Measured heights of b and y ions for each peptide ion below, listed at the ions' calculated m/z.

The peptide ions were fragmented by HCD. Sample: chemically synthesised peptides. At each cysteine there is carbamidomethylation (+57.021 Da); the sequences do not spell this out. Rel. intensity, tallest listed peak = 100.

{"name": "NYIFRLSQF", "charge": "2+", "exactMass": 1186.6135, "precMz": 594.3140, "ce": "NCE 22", "masses": [910.515, 797.430, 278.114, 391.198, 894.483, 166.086, 511.775, 650.362, 294.145, 807.451, 1022.542, 494.261, 381.177, 694.367, 537.293, 455.761, 538.266, 447.745, 1073.578], "heights": [100, 85, 80, 53, 17, 16, 15, 14, 12, 11, 11, 10, 8, 8, 7, 6, 3, 2, 1], "ion": ["y7", "y6", "b2", "b3", "b7", "y1", "b8^2", "y5", "y2", "b6", "b8", "y4", "y3", "b5", "y8^2", "y7^2", "b4", "b7^2", "y8"]}

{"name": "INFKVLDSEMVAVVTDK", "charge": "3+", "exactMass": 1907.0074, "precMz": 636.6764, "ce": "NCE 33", "masses": [632.361, 731.430, 363.187, 462.256, 561.324, 1046.552, 862.470, 228.134, 262.140, 1177.592, 147.113, 602.366, 715.450, 830.477, 375.203, 917.509, 503.298, 523.779, 589.300, 767.413, 840.948, 991.513, 1078.545, 1193.572, 1306.656, 1405.724], "heights": [100, 49, 48, 43, 37, 31, 23, 19, 17, 13, 12, 12, 8, 8, 6, 6, 4, 4, 3, 3, 3, 3, 3, 3, 3, 1], "ion": ["y6", "y7", "y3", "y4", "y5", "b9", "y8", "b2", "y2", "b10", "y1", "b5", "b6", "b7", "b3", "b8", "b4", "b9^2", "b10^2", "y14^2", "y15^2", "y9", "y10", "y11", "y12", "y13"]}

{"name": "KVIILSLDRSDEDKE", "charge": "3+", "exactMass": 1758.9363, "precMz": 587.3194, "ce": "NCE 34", "masses": [148.060, 766.894, 276.155, 653.810, 710.352, 228.171, 341.255, 597.268, 816.428, 391.182, 454.339, 520.225, 742.901, 1193.528, 439.696, 567.423, 878.385, 993.412, 1106.496], "heights": [100, 100, 77, 69, 69, 62, 46, 38, 38, 31, 23, 15, 15, 15, 8, 8, 8, 8, 8], "ion": ["y1", "y13^2", "y2", "y11^2", "y12^2", "b2", "b3", "y10^2", "y14^2", "y3", "b4", "y4", "b13^2", "y10", "y7^2", "b5", "y7", "y8", "y9"]}

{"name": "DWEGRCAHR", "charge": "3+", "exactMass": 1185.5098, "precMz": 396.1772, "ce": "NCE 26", "masses": [443.209, 378.688, 175.119, 536.249, 302.114, 312.178, 543.246, 383.215], "heights": [100, 30, 7, 7, 6, 2, 2, 1], "ion": ["y7^2", "y6^2", "y1", "y8^2", "b2", "y2", "y4", "y3"]}

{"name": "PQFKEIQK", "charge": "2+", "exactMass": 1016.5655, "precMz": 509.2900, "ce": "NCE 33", "masses": [792.461, 226.119, 147.113, 645.393, 920.520, 517.298, 630.325, 373.187, 388.255, 275.171, 501.282, 743.409, 871.467, 460.764, 372.208, 436.237, 259.153, 315.666], "heights": [100, 97, 63, 35, 34, 27, 26, 23, 23, 22, 20, 19, 15, 10, 5, 5, 3, 2], "ion": ["y6", "b2", "y1", "y5", "y7", "y4", "b5", "b3", "y3", "y2", "b4", "b6", "b7", "y7^2", "b6^2", "b7^2", "y4^2", "b5^2"]}

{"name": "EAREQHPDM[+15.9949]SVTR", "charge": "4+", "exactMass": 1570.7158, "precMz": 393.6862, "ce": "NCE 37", "masses": [276.167, 482.218, 175.119, 751.348, 375.235, 614.289, 462.267, 376.178, 486.231, 555.735, 424.704], "heights": [100, 34, 32, 27, 17, 13, 12, 7, 5, 3, 1], "ion": ["y2", "b8^2", "y1", "b6", "y3", "b5", "y4", "b6^2", "b4", "b9^2", "b7^2"]}

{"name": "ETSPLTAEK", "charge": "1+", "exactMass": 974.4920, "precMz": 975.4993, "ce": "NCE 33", "masses": [658.377, 448.240, 347.193, 745.409, 276.155, 147.113, 700.351, 629.314, 846.457, 318.130, 528.266, 561.324, 415.182, 231.098, 829.394], "heights": [100, 65, 29, 24, 13, 9, 8, 7, 7, 5, 5, 5, 4, 3, 3], "ion": ["y6", "y4", "y3", "y7", "y2", "y1", "b7", "b6", "y8", "b3", "b5", "y5", "b4", "b2", "b8"]}

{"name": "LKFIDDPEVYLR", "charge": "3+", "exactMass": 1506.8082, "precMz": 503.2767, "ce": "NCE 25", "masses": [451.266, 550.335, 388.719, 732.393, 958.488, 679.377, 288.203, 242.186, 366.700, 776.430, 275.671, 617.366, 415.226, 479.748, 175.119, 502.339, 226.137, 389.255, 697.869, 446.232, 1006.484, 829.445, 1057.556, 529.282, 633.822, 309.186, 891.457], "heights": [100, 96, 81, 42, 29, 24, 16, 14, 13, 13, 12, 11, 10, 9, 7, 7, 5, 5, 5, 4, 4, 3, 3, 2, 2, 1, 1], "ion": ["y3", "y4", "y6^2", "b6", "b8", "y5", "y2", "b2", "b6^2", "y6", "y4^2", "b5", "b7^2", "b8^2", "y1", "b4", "y3^2", "b3", "y11^2", "y7^2", "y8", "b7", "b9", "b9^2", "y10^2", "b5^2", "y7"]}

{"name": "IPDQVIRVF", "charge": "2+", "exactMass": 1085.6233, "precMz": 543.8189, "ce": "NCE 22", "masses": [487.277, 876.494, 461.279, 973.547, 534.340, 633.408, 553.298, 421.256, 761.467, 166.086, 211.144, 411.745, 454.230, 666.382, 265.155, 326.171, 438.751, 822.483], "heights": [100, 14, 11, 11, 10, 7, 6, 5, 5, 4, 4, 4, 3, 3, 2, 2, 2, 2], "ion": ["y8^2", "y7", "b8^2", "y8", "y4", "y5", "b5", "y3", "y6", "y1", "b2", "b7^2", "b4", "b6", "y2", "b3", "y7^2", "b7"]}

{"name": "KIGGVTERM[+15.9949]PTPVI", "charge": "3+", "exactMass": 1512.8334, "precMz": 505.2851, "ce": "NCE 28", "masses": [593.816, 691.877, 132.102, 494.766, 328.223, 579.813, 642.342, 455.298, 231.170, 242.186, 278.676, 543.292, 685.388, 299.208, 356.229, 556.345], "heights": [100, 84, 58, 15, 12, 10, 10, 6, 4, 2, 2, 2, 2, 1, 1, 1], "ion": ["b11^2", "b13^2", "y1", "b9^2", "y3", "y10^2", "b12^2", "b5", "y2", "b2", "b6^2", "b10^2", "b7", "b3", "b4", "b6"]}